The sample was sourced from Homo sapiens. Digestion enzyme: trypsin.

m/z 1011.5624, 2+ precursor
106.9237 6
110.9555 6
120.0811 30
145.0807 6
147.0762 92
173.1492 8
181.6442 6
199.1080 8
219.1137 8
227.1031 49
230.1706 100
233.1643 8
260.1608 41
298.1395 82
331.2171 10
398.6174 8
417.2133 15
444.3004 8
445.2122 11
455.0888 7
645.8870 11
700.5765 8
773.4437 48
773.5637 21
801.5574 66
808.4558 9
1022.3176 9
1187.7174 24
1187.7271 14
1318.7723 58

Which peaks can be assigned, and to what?
120.0811: imm F, 147.0762: y1, 199.1080: int. PE-28, 219.1137: int. AF, 227.1031: int. PE, 230.1706: cleaved tag, 260.1608: y2, 298.1395: int. PEA, 331.2171: b1, 444.3004: b2, 773.5637: a3, 801.5574: b3, 808.4558: b11^2+, 1187.7271: b7, 1318.7723: b8

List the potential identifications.
[+229.1629]-TLK[+229.1629]PGTMMPEAFLQ (near certain)